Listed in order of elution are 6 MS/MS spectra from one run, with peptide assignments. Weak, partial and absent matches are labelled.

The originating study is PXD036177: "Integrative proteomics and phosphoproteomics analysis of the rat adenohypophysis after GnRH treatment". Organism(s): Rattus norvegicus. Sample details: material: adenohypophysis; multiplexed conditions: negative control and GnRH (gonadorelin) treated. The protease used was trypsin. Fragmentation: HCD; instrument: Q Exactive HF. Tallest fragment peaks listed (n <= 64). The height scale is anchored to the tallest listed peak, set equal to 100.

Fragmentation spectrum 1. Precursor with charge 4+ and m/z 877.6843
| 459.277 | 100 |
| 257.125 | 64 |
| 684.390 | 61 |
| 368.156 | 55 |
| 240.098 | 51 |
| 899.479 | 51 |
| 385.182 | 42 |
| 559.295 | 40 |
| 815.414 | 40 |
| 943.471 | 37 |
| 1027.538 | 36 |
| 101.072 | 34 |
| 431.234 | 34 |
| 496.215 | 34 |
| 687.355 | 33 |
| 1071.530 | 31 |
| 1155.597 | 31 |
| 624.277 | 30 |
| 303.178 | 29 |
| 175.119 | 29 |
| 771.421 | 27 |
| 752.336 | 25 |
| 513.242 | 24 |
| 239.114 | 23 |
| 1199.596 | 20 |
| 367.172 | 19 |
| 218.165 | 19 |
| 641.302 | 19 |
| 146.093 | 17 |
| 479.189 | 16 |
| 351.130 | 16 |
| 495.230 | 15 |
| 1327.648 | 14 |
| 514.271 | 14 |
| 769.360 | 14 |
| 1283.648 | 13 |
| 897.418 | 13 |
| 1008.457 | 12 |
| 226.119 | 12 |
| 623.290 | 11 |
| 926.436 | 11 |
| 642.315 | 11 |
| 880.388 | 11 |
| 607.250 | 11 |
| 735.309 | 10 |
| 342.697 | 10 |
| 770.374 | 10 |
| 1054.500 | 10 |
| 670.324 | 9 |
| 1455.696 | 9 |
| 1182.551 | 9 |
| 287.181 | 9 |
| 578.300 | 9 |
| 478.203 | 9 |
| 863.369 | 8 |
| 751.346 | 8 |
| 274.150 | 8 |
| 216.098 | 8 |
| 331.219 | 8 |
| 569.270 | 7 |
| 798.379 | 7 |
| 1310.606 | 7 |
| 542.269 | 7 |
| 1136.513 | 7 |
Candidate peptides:
- (tmt)-TQPQSQQQQQQQQQQQQQQQQQQQQR at M+1 - high, 95%
Source protein: Cytoplasmic polyadenylation element binding protein 3 (Cpeb3, D4AD99) | Residues whose order the peaks leave open: P3-Q4
Fragment matches: 101.072 = imm Q, 175.119 = y_1, 216.098 = QS internal, 226.119 = QP internal, 257.125 = QQ internal, 303.178 = y_2, 331.219 = b_1, 385.182 = QQQ internal, 431.234 = y_3, 459.277 = b_2, 513.242 = QQQQ internal, 542.269 = y_4-NH3, 559.295 = y_4, 569.270 = PQSQQ internal, 670.324 = y_5-NH3, 684.390 = b_4, 687.355 = y_5, 771.421 = b_5, 798.379 = y_6-NH3, 815.414 = y_6, 899.479 = b_6, 943.471 = y_7, 1027.538 = b_7, 1054.500 = y_8-NH3, 1071.530 = y_8, 1155.597 = b_8, 1199.596 = y_9, 1283.648 = b_9, 1327.648 = y_10, 1455.696 = y_11

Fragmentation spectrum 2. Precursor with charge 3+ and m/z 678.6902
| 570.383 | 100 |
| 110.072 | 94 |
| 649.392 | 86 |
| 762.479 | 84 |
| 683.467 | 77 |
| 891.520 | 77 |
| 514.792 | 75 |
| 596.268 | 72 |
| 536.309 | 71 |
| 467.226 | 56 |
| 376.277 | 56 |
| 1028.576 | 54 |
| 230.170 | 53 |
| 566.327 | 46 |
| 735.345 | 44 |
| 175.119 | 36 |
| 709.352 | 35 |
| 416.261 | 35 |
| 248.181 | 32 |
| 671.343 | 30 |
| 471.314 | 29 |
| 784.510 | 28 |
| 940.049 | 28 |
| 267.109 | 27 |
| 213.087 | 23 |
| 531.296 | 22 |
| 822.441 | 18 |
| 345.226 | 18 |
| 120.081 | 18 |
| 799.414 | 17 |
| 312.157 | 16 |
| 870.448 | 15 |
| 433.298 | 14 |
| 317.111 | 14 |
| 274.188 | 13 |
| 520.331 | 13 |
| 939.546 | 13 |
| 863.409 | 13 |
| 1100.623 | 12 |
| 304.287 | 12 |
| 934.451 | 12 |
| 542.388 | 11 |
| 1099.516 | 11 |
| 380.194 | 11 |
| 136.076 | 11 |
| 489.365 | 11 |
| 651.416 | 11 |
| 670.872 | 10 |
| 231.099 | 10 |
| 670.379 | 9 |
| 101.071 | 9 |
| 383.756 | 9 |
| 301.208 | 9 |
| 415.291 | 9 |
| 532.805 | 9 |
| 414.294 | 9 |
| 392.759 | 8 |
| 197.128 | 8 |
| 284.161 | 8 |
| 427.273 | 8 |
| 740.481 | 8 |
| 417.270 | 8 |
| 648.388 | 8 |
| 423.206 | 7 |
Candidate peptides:
- (tmt)-AIGVLTSGGDAQGM(ox)N(deam)AAVR - very high, 99%
Precursor error: +3.6 ppm | Residues whose order the peaks leave open: S7-D10, G13-M14
Fragment matches: 101.071 = imm Q, 175.119 = y_1, 230.170 = whole tag, 274.188 = y_2, 301.208 = b_1, 317.111 = SGGD internal, 345.226 = y_3, 414.294 = b_2, 416.261 = y_4, 471.314 = b_3, 531.296 = y_5, 542.388 = a_4, 570.383 = b_4, 683.467 = b_5, 735.345 = y_7, 784.510 = b_6, 863.409 = y_8, 870.448 = y_9-CH4SO, 934.451 = y_9, 1099.516 = y_12-CH4SO, 1100.623 = b_10

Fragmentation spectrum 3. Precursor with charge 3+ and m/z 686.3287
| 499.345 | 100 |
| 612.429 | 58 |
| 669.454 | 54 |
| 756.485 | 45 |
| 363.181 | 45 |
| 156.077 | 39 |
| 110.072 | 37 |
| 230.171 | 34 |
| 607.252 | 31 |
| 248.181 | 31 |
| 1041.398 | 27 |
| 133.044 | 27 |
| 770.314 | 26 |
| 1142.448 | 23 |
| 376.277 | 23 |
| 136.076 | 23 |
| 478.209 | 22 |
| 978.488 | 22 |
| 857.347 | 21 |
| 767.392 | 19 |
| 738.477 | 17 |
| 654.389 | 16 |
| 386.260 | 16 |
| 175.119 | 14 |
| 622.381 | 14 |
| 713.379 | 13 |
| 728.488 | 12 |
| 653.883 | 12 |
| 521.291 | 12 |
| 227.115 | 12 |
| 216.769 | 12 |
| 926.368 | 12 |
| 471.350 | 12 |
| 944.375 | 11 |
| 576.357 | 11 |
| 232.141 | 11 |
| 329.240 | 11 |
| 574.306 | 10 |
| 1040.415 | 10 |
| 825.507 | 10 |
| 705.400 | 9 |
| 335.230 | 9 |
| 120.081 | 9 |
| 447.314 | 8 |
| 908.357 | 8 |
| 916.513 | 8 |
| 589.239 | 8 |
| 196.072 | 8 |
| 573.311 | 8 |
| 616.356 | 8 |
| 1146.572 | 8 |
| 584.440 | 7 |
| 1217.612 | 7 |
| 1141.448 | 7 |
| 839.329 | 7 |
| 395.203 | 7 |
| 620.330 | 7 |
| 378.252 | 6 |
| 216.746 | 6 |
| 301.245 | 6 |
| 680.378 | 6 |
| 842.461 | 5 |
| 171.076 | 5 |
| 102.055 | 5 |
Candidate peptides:
- (tmt)-VGLIGSC(cam)T(-h2o)NSSYEDMGR - moderate, 65%
- (tmt)-VGLIGSC(cam)TNS(-h2o)SYEDMGR - very low, 20%
Source protein: Aconitate hydratase, mitochondrial (Aco2, Q9ER34)
Fragment matches (first sequence): 102.055 = imm E, 133.044 = imm C(cam), 136.076 = imm Y, 175.119 = y_1, 230.171 = whole tag, 232.141 = y_2, 301.245 = a_1, 329.240 = b_1, 363.181 = y_3, 386.260 = b_2, 471.350 = a_3, 478.209 = y_4, 499.345 = b_3, 589.239 = y_5-H2O, 607.252 = y_5, 612.429 = b_4, 669.454 = b_5, 728.488 = a_6, 738.477 = b_6-H2O, 756.485 = b_6, 770.314 = y_6, 839.329 = y_7-H2O, 857.347 = y_7, 916.513 = b_7, 926.368 = y_8-H2O, 944.375 = y_8, 1040.415 = y_9-H2O, 1041.398 = y_9-NH3

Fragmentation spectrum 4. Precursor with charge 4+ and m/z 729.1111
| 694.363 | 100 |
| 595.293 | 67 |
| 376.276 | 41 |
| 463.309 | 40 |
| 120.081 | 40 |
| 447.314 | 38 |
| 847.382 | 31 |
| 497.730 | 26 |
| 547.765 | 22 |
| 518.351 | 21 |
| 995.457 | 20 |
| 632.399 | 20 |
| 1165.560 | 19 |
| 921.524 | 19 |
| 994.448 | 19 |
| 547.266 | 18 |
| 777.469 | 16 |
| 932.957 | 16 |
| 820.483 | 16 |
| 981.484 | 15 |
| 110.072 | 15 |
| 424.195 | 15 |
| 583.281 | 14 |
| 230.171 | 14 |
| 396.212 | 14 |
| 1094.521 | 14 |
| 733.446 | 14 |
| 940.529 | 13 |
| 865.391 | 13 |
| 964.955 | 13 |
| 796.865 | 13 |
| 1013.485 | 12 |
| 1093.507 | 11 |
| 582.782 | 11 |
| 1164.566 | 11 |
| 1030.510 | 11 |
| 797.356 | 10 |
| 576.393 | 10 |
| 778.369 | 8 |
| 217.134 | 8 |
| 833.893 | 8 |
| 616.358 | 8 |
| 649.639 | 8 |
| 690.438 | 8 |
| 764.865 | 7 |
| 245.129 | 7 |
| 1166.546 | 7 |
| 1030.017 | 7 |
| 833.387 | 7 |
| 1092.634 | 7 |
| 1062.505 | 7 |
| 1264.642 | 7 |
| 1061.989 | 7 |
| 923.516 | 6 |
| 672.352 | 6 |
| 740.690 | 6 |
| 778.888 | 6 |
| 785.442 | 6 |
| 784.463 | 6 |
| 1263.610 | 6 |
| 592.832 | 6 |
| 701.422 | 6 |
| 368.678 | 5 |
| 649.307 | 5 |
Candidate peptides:
- (tmt)-SYDVPPPPM(ox)EPDHPFYSNISK(tmt) and a sodium ion in place of a proton (+21.982 Da), position not fixed by the fragments - low, 55%
- (tmt)-SYDVPPPPMEP(ox)DHPFYSNISK(tmt) with a sodium ion in place of a proton (+21.982 Da) (unlocalised) - very low, 15%
- (tmt)-SYDVPPPP(ox)MEPDHPFYSNISK(tmt) + a sodium ion in place of a proton (+21.982 Da) (site open) - very low, 15%
Source protein: Phosphoglycerate mutase 1 (Pgam1, P25113)
Fragment matches (first sequence): 110.072 = imm H, 120.081 = imm F, 217.134 = PF-CO internal, 230.171 = whole tag, 245.129 = PF internal, 376.276 = y_1, 463.309 = y_2, 576.393 = y_3, 592.832 = y_8(2+), 595.293 = b_3, 690.438 = y_4, 694.363 = b_4, 740.690 = y_17(3+), 777.469 = y_5, 865.391 = b_13(2+), 932.957 = y_14-CH4SO(2+), 940.529 = y_6, 964.955 = y_14(2+), 981.484 = y_15-CH4SO(2+), 1013.485 = y_15(2+)

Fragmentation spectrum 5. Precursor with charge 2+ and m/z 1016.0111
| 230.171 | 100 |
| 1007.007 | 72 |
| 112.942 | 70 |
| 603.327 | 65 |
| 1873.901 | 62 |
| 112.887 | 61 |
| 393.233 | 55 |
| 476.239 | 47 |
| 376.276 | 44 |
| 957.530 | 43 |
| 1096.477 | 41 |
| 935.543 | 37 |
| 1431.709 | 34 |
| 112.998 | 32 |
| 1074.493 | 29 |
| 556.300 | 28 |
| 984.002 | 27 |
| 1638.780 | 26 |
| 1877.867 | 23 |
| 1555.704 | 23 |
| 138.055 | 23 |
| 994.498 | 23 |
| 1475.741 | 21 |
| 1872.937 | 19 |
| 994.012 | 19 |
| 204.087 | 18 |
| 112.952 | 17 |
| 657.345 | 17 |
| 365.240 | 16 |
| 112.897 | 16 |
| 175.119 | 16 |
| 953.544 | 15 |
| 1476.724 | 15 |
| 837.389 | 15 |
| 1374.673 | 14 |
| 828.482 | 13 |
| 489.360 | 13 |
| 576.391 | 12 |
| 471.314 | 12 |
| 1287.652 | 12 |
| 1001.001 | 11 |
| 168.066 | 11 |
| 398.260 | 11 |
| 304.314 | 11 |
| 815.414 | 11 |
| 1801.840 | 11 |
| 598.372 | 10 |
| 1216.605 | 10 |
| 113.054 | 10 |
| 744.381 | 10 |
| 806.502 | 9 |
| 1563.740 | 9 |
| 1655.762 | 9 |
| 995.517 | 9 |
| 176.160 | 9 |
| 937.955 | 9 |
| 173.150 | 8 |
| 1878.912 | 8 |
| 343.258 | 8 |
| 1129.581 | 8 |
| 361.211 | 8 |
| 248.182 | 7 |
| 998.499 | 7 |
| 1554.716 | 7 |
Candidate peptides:
- (tmt)-YYTSASGDEMVSLK(tmt) and a sodium ion in place of a proton (+21.982 Da), position not fixed by the fragments - high, 90%
Fragment matches: 230.171 = whole tag, 365.240 = a_1, 376.276 = y_1, 393.233 = b_1, 489.360 = y_2, 556.300 = b_2, 576.391 = y_3, 657.345 = b_3, 744.381 = b_4, 806.502 = y_5, 815.414 = b_5, 935.543 = y_6, 1007.007 = parent-H2O(2+), 1096.477 = b_8, 1129.581 = y_8, 1216.605 = y_9, 1287.652 = y_10, 1374.673 = y_11, 1638.780 = y_13

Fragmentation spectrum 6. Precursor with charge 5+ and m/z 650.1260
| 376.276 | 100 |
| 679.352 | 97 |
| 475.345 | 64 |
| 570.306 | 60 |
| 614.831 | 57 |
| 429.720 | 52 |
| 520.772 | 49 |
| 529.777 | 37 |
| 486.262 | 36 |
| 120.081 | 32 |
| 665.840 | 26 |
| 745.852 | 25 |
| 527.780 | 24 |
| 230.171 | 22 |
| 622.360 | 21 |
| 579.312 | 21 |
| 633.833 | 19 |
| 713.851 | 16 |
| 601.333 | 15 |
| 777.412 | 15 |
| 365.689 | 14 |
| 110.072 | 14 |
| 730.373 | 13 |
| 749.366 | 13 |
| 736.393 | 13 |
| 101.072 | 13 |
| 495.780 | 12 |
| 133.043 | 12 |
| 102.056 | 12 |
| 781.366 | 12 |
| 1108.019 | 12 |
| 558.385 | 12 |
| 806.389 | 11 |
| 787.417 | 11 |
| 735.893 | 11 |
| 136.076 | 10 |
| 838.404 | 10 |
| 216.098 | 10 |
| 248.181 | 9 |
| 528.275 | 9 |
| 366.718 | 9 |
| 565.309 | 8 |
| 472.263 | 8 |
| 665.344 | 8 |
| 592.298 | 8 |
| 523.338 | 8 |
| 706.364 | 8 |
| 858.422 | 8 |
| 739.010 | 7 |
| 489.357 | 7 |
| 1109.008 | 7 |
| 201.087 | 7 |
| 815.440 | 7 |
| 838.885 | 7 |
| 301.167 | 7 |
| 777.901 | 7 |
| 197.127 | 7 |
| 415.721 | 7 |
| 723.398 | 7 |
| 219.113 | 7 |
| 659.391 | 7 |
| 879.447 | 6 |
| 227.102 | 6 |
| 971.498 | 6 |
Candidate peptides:
- (tmt)-AYHEQLSVAEITNAC(cam)FEPANQM(ox)VK(tmt) and a sodium ion in place of a proton (+21.982 Da), position not fixed by the fragments - moderate, 75%
- (tmt)-AYHEQLSVAEITNAC(cam)FEP(ox)ANQMVK(tmt) + a sodium ion in place of a proton (+21.982 Da) (site open) - very low, 10%
Fragment matches (first sequence): 101.072 = imm Q, 102.056 = imm E, 110.072 = imm H, 120.081 = imm F, 133.043 = imm C(cam), 136.076 = imm Y, 201.087 = AE internal, 216.098 = TN internal, 230.171 = whole tag, 301.167 = b_3(2+), 365.689 = b_4(2+), 376.276 = y_1, 429.720 = b_5(2+), 475.345 = y_2, 486.262 = b_6(2+), 520.772 = b_7-H2O(2+), 529.777 = b_7(2+), 558.385 = y_3-CH4SO, 570.306 = b_8-H2O(2+), 579.312 = b_8(2+), 592.298 = y_8(2+), 601.333 = b_3, 614.831 = b_9(2+), 633.833 = y_9-CH4SO(2+), 665.840 = y_9(2+), 679.352 = b_10(2+), 713.851 = y_10-CH4SO(2+), 730.373 = b_4, 735.893 = b_11(2+), 736.393 = b_11(2+) iso1, 745.852 = y_10(2+), 749.366 = y_11-CH4SO(2+), 777.412 = b_12-H2O(2+), 777.901 = b_12-NH3(2+), 781.366 = y_11(2+), 858.422 = b_5, 1108.019 = b_17(2+)